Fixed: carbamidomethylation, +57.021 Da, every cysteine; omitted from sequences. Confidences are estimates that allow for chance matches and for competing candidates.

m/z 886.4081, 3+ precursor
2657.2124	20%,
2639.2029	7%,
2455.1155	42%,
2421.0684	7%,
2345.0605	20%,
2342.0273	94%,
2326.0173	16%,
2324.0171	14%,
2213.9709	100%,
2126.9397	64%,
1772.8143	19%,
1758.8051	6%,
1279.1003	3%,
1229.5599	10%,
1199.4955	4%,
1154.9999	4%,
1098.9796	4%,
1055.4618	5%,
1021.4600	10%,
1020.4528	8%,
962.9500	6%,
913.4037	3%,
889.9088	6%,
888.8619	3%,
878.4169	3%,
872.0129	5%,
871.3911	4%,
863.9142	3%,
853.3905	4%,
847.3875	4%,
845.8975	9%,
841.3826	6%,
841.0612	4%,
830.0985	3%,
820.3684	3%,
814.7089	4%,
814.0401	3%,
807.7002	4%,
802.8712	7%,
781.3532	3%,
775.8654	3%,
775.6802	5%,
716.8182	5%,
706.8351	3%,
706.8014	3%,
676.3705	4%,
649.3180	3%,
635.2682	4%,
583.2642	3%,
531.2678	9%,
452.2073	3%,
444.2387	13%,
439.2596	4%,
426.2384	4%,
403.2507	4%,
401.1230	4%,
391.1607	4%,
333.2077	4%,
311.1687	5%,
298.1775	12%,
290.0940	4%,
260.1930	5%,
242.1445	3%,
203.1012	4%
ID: TTIQSSDFSSGSYSYIEEGDKDLK (0.90)
Modified residues: none; Chemical formula: C114H173N27O46; Theoretical neutral mass: 2656.2028 Da; Precursor mass error: -0.1 ppm; Matched intensity: 63%; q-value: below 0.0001
Marked peaks: 203.10 = b2; 260.19 = y2; 298.18 = b3-H2O; 426.24 = b4-H2O; 444.24 = b4; 531.27 = b5; 845.90 = y15(2+); 962.95 = y17(2+); 1020.45 = y18(2+); 1055.46 = y19-NH3(2+); 1098.98 = y20-NH3(2+); 1199.50 = b22(2+); 2126.94 = y19; 2213.97 = y20; 2324.02 = y21-H2O; 2342.03 = y21; 2455.12 = y22; 2657.21 = parent

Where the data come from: Sample source (organism): Flavobacterium johnsoniae. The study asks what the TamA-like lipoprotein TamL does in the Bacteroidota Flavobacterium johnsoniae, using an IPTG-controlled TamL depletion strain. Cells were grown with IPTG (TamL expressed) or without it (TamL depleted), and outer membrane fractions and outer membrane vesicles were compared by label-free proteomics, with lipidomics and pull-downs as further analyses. Recorded for this sample: medium: CYE medium. Proteolysis: trypsin. Spectra from timsTOF Pro.